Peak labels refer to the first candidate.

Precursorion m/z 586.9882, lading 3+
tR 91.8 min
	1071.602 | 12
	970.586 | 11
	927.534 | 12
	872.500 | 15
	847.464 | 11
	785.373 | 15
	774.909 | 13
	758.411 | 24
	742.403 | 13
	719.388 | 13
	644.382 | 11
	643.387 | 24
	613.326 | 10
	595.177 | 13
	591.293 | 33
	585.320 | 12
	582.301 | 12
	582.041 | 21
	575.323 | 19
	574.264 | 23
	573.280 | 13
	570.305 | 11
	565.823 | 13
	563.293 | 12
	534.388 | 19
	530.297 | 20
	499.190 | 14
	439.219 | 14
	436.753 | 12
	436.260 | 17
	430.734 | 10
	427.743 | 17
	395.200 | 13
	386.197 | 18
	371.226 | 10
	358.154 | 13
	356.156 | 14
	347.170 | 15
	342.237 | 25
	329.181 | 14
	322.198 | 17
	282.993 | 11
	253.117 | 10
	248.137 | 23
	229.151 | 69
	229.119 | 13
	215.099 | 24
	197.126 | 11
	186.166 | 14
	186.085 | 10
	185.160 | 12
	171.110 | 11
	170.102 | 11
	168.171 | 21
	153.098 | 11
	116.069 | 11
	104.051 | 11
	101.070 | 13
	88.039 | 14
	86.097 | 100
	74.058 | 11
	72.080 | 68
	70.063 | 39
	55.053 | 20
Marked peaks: 530.297 is y4 | 643.387 is y5 | 322.198 is y5 2+ | 758.411 is y6 | 436.260 is y7 2+ | 970.586 is y8 | 1071.602 is y9 | 742.403 is y13 2+ | 591.293 is b5 | 427.743 is y7-NH3 2+ | 356.156 is b3-NH3 | 573.280 is b5-H2O | 574.264 is b5-NH3 | 101.070 is a1 | 248.137 is a2 | 563.293 is a5 | 229.119 is int(LD) | 70.063 is Imm-P | 72.080 is Imm-V | 86.097 is Imm-L/I | 88.039 is Imm-D
Likeliest peptide: QFPAFPTVLDINQIR (0.99)
Modified residues: none; Theoretical neutral mass: 1757.9465 Da; Intensity explained: 45%; Bonds covered: 8 of 14; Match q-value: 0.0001; Observed mass: 1757.943 Da; Stretches of unproven order: Q1-F2, P3-F5, N12-R15

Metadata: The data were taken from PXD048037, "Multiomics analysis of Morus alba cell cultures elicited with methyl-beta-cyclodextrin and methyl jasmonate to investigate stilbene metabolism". Biological source: Morus alba. The protease here was trypsin. Mass spectrometer: 6550 iFunnel Q-TOF LC/MS. Fragmentation method: CID.